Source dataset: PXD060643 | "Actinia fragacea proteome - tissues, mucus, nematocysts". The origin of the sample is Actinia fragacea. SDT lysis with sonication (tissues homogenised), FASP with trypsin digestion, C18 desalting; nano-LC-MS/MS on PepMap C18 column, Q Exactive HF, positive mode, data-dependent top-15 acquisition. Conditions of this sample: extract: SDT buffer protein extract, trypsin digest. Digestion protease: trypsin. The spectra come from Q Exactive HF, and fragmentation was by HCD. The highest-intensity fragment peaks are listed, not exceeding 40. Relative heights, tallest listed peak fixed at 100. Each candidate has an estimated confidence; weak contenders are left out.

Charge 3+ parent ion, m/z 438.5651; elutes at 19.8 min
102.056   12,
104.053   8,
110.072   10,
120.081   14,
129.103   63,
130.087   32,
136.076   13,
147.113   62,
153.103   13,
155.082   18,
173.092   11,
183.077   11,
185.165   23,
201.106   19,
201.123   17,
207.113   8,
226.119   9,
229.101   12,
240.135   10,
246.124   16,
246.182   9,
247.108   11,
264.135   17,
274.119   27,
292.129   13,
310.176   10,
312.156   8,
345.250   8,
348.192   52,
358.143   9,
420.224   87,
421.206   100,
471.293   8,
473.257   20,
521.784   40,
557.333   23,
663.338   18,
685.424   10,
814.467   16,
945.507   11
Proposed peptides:
1) EAAPMEKPDVVK - 99%
Modified residues: none | Chemical formula: C57H96N14O19S | Matched intensity: 47% | Cleavages seen: 8 of 11 | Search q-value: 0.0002
Matched peaks:
102.056   12 = a(1),
104.053   8 = imm. M,
110.072   10 = none,
120.081   14 = none,
129.103   63 = y(1)-H2O,
130.087   32 = y(1)-NH3,
136.076   13 = none,
147.113   62 = y(1),
153.103   13 = none,
155.082   18 = none,
173.092   11 = a(2),
183.077   11 = b(2)-H2O,
185.165   23 = none,
201.106   19 = none,
201.123   17 = none,
207.113   8 = none,
226.119   9 = none,
229.101   12 = none,
240.135   10 = int. AAP,
246.124   16 = none,
246.182   9 = y(2),
247.108   11 = none,
264.135   17 = none,
274.119   27 = none,
292.129   13 = none,
310.176   10 = none,
312.156   8 = int. PDV,
345.250   8 = y(3),
348.192   52 = y(9)+++,
358.143   9 = int. PME,
420.224   87 = none,
421.206   100 = none,
471.293   8 = none,
473.257   20 = y(8)++,
521.784   40 = y(9)++,
557.333   23 = y(5),
663.338   18 = none,
685.424   10 = y(6),
814.467   16 = y(7),
945.507   11 = y(8)